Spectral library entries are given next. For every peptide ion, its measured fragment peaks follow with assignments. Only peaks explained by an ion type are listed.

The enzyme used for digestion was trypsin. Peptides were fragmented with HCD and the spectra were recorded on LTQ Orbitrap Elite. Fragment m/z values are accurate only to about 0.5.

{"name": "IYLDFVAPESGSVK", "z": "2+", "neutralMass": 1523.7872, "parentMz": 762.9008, "mz": [136.03,147.08,229.10,249.15,277.15,333.13,362.17,390.22,477.28,478.20,505.31,624.30,652.28,685.40,703.40,704.35,756.37,774.45,775.39,873.55,874.50,1020.58,1021.52,1135.64,1136.63,1248.72,1249.70,1411.82,1412.77], "relInt": [42,3,7,93,77,5,14,12,25,5,9,5,5,4,93,25,5,100,25,46,15,34,12,52,22,43,18,4,4], "ann": ["Imm-Y","y1","y2-17","a2","b2","y3","a3","y4 or b3","y5","y5 isotope","b4","a5","b5","y7-18","y7","y7 isotope","y8-18","y8","y8 isotope","y9","y9 isotope","y10","y10 isotope","y11","y11 isotope","y12","y12 isotope","y13","y13 isotope"]}
ID confidence: 99%

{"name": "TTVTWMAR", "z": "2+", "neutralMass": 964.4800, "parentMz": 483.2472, "mz": [157.09,159.08,175.13,185.13,203.12,229.16,246.18,284.16,360.25,377.22,378.27,403.14,423.92,474.35,563.32,564.28,664.38,665.35,763.44,764.41,864.51], "relInt": [15,7,57,31,41,5,7,26,5,21,5,5,8,11,48,12,100,35,87,35,9], "ann": ["y1-18","Imm-W","y1 or a2","b2-18","b2","y2-17","y2","b3-18","y3-17","y3","y3 isotope","b4","y7-18^2+","parent-18^2+","y4","y4 isotope","y5","y5 isotope","y6","y6 isotope","y7"]}
ID confidence: 99%

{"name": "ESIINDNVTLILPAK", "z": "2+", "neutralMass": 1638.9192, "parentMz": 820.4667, "mz": [147.17,199.19,217.12,312.17,315.24,330.22,428.31,429.34,755.51,756.49,1083.72,1197.76,1198.73,1310.93], "relInt": [20,38,32,32,100,36,62,14,31,13,22,42,28,25], "ann": ["y1","b2-18","b2","b3-18","y3","b3","y4","y4 isotope","y7","y7 isotope","y10","y11","y11 isotope","y12"]}
ID confidence: 99%

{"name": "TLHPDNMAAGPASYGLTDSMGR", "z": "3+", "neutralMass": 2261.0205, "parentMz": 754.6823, "mz": [352.21,363.19,440.79,450.23,476.40,504.99,553.36,565.26,566.28,623.46,628.03,647.54,656.49,666.34,667.31,733.51,742.76,779.42,780.40,809.40,810.42,836.47,837.54,880.45,881.45,934.46,951.53,952.45,999.51,1000.50,1008.55,1009.51,1086.58,1157.63,1158.57,1176.60,1245.60,1246.76,1254.61,1255.64,1311.65,1382.68], "relInt": [16,14,9,25,13,16,8,27,8,11,36,9,15,57,21,9,10,28,9,15,10,100,49,21,9,16,37,17,36,23,56,42,43,11,8,8,8,8,11,9,7,7], "ann": ["b3","y3","b8^2+","y4","b9^2+","b10^2+","b11^2+","y5","y5 isotope","b13-18^2+","y12^2+","y13-18^2+","y13^2+","y6","y6 isotope","b15-18^2+","b15^2+","y7","y7 isotope","b7","b7 isotope","y8","y8 isotope","b8","b8 isotope","b9-17","b9","b9 isotope","y9","y9 isotope","b10","b10 isotope","y10","y11","y11 isotope","b12","b13-18","b13-18 isotope","y12","y12 isotope","y13","y14"]}
ID confidence: 99%

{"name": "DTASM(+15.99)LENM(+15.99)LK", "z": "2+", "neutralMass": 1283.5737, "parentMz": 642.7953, "mz": [129.13,147.09,189.11,199.10,217.08,270.09,288.12,455.86,499.38,504.22,521.35,525.95,534.88,634.06,650.32,763.41,764.49,910.49,997.44,998.48,1068.56], "relInt": [67,42,100,95,66,95,65,45,73,27,51,27,49,76,95,97,46,55,76,28,36], "ann": ["y1-18","y1","a2","b2-18","b2","b3-18","b3","y7^2+","y8^2+","b5-18 or y4-17","y4","y9-18^2+","y9^2+","parent-18^2+","y5","y6","y6 isotope","y7","y8","y8 isotope","y9"]}
ID confidence: 99%

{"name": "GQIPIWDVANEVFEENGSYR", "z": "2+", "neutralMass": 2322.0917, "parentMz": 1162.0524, "mz": [159.12,169.03,175.11,186.10,299.19,396.30,482.25,596.33,725.42,854.45,1001.49,1002.57,1013.13,1076.60,1100.58,1101.48,1133.62,1229.65,1343.68,1344.69,1414.71,1415.71,1496.81,1497.79,1513.78,1514.73,1628.78,1629.87,1814.89,1815.93], "relInt": [13,16,18,100,21,15,16,23,20,29,64,38,21,16,39,32,51,23,45,39,63,59,28,21,29,26,37,36,34,37], "ann": ["Imm-W","b2-17","y1","b2","b3","b4","y4","y5","y6","y7","y8","y8 isotope","y17^2+","b10-18","y9","y9 isotope","y19^2+","y10","y11","y11 isotope","y12","y12 isotope","y13-17","y13-17 isotope","y13","y13 isotope","y14","y14 isotope","y15","y15 isotope"]}
ID confidence: 99%